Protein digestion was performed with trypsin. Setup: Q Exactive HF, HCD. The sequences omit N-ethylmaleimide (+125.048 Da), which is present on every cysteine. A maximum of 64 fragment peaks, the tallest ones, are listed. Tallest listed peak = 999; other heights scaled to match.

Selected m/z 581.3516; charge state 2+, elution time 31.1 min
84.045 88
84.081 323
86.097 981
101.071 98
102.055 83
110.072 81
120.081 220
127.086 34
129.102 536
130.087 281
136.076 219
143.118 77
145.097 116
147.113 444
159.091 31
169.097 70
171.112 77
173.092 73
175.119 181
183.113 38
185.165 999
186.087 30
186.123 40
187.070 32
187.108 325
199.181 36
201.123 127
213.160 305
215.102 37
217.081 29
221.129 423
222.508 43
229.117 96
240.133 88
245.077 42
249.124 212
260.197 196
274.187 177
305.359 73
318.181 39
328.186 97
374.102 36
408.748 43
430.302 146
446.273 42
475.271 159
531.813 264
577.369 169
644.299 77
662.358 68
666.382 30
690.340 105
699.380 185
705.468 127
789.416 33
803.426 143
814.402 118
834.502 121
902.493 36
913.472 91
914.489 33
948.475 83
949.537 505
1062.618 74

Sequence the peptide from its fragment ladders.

In neutral form, the 2+ precursor at m/z 581.3516 has a mass of 1160.689 Da.

y series | from C-terminus | start H2O + H+ (19.018):
y1 147.113: +128.095 = K
y2 260.197: +113.084 = L/I
y4 430.302: +170.105 = a gap that may be A + V, or G + L/I (this step gives no order)
y5 577.369: +147.067 = F
y6 705.468: +128.099 = K
y7 834.502: +129.034 = tentatively E
y8 949.537: +115.035 = D
y9 1062.618: +113.081 = L/I
Last y ion to MH+: 99.08 = V

b-ion ladder, read starting at the N-terminus, from a single proton (1.007):
b2 213.160: +212.153 = a gap that may be L/I + V (this step gives no order)
b3 328.186: +115.026 = D
b 789.416: +461.230 = a gap of unknown composition
b 902.493: +113.077 = L/I
From the last b ion to the whole peptide (MH+, less water): 241.19 = a gap that may be K + L/I (this step gives no order)

Given the precursor mass, the b ion at 789.416 and the y ion at 430.302 break bonds that are 57.01 apart: G

Sequence with mass gaps: VLD{129.034}KFGLLK. I and L are not distinguished.

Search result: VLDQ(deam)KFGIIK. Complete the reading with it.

Q(deam) accounts for the 129.034 gap (calc. 129.043).
The whole peptide comes to 1160.681 Da, against 1160.689 measured.

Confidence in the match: 99%
Peak annotations: 84.08 imm K-17 | 86.10 imm L/I | 120.08 imm F | 129.10 y1-18 | 130.09 y1-17 | 143.12 int(GI-28) | 147.11 y1 | 171.11 int(GI) | 185.17 a2 | 201.12 int(LD-28) | 213.16 b2 | 217.08 int(DQ(deam)-28) | 229.12 int(LD) | 245.08 int(DQ(deam)) | 260.20 y2 | 318.18 int(FGI) | 328.19 b3 | 430.30 y4 | 446.27 int(KFGI) | 475.27 y8^2 | 531.81 y9^2 | 577.37 y5 | 705.47 y6 | 789.42 b7 | 834.50 y7 | 902.49 b8 | 949.54 y8 | 1062.62 y9